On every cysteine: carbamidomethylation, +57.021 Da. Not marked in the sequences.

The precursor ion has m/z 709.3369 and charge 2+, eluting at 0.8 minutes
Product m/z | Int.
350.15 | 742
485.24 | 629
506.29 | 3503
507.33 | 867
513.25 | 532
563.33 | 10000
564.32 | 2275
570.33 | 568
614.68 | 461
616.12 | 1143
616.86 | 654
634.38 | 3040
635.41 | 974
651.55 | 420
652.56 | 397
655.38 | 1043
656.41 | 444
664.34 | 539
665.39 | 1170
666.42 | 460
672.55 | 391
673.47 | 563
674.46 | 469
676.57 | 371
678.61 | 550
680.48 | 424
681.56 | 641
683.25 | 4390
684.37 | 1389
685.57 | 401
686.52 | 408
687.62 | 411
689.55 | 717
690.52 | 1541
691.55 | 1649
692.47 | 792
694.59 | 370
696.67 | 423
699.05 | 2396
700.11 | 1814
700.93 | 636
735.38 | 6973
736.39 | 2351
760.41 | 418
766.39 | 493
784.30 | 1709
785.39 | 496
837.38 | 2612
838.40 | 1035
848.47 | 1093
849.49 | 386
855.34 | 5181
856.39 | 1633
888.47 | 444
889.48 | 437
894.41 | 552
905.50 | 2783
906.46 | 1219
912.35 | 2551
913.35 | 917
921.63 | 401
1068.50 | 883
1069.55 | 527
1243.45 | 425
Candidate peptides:
  GQ(+0.98)YYGITAGPAYR, 0.95
Molecular formula: C65H92N16O20 | Calculated monoisotopic mass: 1416.6674 Da | Precursor mass error: -5.7 ppm | Bond coverage: 8 of 12 | Measured neutral mass: 1416.659 Da
Peak assignments: 506.29 y4 | 563.33 y5 | 634.38 y6 | 735.38 y7 | 848.47 y8 | 905.50 y9 | 1068.50 y10 | 350.15 b3 | 513.25 b4 | 570.33 b5 | 683.25 b6 | 784.30 b7 | 855.34 b8 | 912.35 b9 | 1243.45 b12 | 888.47 y9-NH3 | 665.39 b6-H2O | 766.39 b7-H2O | 837.38 b8-H2O | 894.41 b9-H2O | 485.24 a4 | 507.33 y4 M+1 | 564.32 y5 M+1 | 635.41 y6 M+1 | 684.37 b6 M+1 | 736.39 y7 M+1 | 785.39 b7 M+1 | 849.49 y8 M+1 | 856.39 b8 M+1 | 906.46 y9 M+1 | 913.35 b9 M+1 | 1069.55 y10 M+1

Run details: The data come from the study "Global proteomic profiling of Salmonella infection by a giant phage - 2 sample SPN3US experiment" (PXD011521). Protease for the digest: trypsin. The instrument in this experiment was LTQ Orbitrap Velos. MS2 resolution: low (0.5 m/z tolerance).